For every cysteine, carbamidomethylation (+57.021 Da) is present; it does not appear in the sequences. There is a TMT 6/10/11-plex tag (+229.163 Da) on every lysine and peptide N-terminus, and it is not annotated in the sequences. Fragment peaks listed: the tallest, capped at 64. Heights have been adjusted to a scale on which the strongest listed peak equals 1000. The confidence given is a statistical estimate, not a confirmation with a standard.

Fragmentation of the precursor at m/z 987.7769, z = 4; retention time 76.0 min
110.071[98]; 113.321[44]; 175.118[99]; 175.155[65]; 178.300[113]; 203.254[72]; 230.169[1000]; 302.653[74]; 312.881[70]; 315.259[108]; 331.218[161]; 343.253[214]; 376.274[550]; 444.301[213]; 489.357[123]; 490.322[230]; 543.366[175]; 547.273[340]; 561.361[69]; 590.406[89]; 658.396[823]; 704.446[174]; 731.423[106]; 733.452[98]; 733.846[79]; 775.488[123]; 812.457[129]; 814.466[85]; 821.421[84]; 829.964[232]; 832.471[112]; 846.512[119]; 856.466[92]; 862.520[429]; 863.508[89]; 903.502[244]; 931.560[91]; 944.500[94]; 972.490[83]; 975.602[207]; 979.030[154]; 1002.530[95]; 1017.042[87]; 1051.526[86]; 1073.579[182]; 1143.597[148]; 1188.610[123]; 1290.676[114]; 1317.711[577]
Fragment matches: 376.274 is y1, 489.357 is y2, 590.406 is y3, 704.446 is y4, 775.488 is y5, 862.520 is y6, 975.602 is y7, 731.423 is y12^2, 343.253 is b1, 1073.579 is b8, 1188.610 is b9, 829.964 is b11^2, 903.502 is b12^2, 315.259 is a1, 110.071 is imm. H, 230.169 is cleaved tag
ID: LSTEGNLEDLKFPENM[Oxidation]GHGSTIQLSANTLK (prob. 90%)
Modified residues: oxidation on M16
Monoisotopic mass: 3947.0919 Da
Mass error: -3.4 ppm
Bond coverage: 13 of 29
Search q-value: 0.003
Neutral mass: 3947.078 Da

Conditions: Organisms in this study: Homo sapiens and Mus musculus. The sample: method: TMT isobaric labelling, high pH reversed-phase fractionation, nanoLC-MS/MS DDA; fraction: fraction 3. The proteins had been digested by trypsin. Precursors were fragmented using HCD.